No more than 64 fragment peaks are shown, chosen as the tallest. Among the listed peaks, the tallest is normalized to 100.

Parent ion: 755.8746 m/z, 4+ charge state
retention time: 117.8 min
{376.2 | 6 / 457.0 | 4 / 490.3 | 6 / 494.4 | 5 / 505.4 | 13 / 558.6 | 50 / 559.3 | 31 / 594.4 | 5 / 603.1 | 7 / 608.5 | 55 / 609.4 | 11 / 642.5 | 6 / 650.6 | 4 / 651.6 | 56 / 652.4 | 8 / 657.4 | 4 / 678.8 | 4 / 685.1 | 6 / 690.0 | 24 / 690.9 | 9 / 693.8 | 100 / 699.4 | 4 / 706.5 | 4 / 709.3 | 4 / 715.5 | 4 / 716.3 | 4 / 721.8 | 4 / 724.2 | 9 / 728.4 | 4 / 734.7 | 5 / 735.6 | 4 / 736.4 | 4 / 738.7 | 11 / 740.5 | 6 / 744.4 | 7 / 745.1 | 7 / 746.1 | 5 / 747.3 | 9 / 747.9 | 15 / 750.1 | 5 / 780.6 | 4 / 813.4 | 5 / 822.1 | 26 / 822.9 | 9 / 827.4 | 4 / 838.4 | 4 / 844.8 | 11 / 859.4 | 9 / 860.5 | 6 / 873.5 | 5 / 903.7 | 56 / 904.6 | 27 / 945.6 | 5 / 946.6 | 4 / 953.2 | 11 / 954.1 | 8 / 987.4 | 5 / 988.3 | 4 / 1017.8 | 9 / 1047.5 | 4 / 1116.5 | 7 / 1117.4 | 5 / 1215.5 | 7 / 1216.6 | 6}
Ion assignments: y1 +K(+229.16) (376.2) | y2 +N (490.3) | y9^2 (651.6) | y11^3 +PD (505.4) | y12^2 +E (822.1) | y13^2 +Y (903.7) | y14^2 +V (953.2) | y15^2 +E (1017.8) | b5 (859.4) | b6 +Q (987.4) | b7 +E (1116.5) | b8 +V (1215.5) | b8^2 (608.5) | b9^2 +Y (690.0) | b4-H2O (728.4) | b6 M+1 (988.3) | b7 M+1 (1117.4) | b8 M+1 (1216.6)
Suggested sequence: (+229.16)-LNEC(+57.02)LQEVYEPDWPGRDEANK(+229.16)
Estimated confidence: 99%
Also possible: none
Modified residues: a TMT 6/10/11-plex tag on the N-terminus, carbamidomethylation on C4 and a TMT 6/10/11-plex tag on K21
Molecular formula: C126[13C]8H204N32[15N]2O43S
Monoisotopic mass: 3019.4751 Da
Share of listed intensity explained: 40%
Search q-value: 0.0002
Protein's organism: Homo sapiens
Precursor neutral mass: 3019.469 Da
Order not shown by the fragments: L1-L5, P11-D12, W13-A19

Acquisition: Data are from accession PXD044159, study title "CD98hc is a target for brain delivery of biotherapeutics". Sample species: Homo sapiens. The proteins underwent trypsin digestion. MS2 spectra: CID, acquired on Orbitrap Fusion. MS2 resolution: low (0.5 m/z tolerance).